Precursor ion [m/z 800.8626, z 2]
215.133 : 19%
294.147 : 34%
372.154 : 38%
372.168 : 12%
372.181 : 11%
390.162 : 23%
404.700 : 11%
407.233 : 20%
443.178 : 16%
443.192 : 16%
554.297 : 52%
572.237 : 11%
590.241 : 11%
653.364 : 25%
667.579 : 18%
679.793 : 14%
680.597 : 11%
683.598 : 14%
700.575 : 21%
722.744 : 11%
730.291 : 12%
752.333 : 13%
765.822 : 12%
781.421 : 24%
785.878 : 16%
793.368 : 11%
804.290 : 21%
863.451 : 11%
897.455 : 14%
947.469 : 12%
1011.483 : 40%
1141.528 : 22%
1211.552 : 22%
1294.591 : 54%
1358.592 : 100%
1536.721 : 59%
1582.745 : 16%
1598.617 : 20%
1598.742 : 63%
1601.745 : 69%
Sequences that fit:
- EIM[+15.9949]AEDDQVFLM[+15.9949]K | almost certain
PTMs: oxidation on M3 and oxidation on M12; Elemental formula: C68H109N15O25S2; Bond coverage: 8 of 12; Protein: Dynein light intermediate chain (DYNC1LI1, A0AAA9T781); Protein positions: 366-378; Taxon: Bos taurus
Fragment matches: a2 at 215.133; y2 at 294.147; b3-H2O at 372.154; b3 at 390.162; y3 at 407.233; b4-H2O at 443.192; y4 at 554.297; b5-H2O at 572.237; b5 at 590.241; y5 at 653.364; y11++ at 679.793; y6 at 781.421; y8-CH4SO at 947.469; y8 at 1011.483; y10 at 1211.552; y11-CH4SO at 1294.591; y11 at 1358.592

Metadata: The biological source of the sample is Bos taurus. The sample: material: pool of 4 embryos; time: blastocyst. Digest: trypsin. Recorded on timsTOF.